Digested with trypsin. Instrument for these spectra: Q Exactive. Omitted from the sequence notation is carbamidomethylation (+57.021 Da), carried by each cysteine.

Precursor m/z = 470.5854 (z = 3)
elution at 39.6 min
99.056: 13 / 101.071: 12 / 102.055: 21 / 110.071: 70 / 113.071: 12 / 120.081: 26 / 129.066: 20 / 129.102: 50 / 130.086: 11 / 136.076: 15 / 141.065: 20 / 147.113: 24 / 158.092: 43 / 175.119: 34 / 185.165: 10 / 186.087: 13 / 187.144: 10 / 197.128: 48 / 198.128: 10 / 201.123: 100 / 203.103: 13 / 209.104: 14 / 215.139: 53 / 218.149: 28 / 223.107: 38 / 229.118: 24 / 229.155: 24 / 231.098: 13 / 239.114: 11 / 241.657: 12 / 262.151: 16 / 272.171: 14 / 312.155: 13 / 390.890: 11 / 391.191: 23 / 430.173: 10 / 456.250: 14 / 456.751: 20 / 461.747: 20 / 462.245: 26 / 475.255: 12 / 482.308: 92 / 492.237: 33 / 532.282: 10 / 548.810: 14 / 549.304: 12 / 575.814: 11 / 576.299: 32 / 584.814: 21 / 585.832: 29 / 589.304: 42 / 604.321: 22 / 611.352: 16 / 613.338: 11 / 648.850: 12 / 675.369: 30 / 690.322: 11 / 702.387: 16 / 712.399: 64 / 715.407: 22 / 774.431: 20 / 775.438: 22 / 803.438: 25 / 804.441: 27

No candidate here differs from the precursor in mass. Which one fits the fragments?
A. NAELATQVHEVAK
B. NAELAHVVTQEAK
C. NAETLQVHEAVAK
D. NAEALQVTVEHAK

Answer: B

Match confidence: secure, 99%
Identified fragments:
* 101.071 = imm(Q)
* 102.055 = imm(E)
* 110.071 = imm(H)
* 129.102 = y1-18
* 130.086 = y1-17
* 147.113 = y1
* 158.092 = a2
* 186.087 = b2
* 201.123 = y2-17
* 218.149 = y2
* 456.250 = y8^2
* 475.255 = y4
* 532.282 = b10^2
* 576.299 = y5
* 604.321 = y11-17^2
* 675.369 = y6
* 774.431 = y7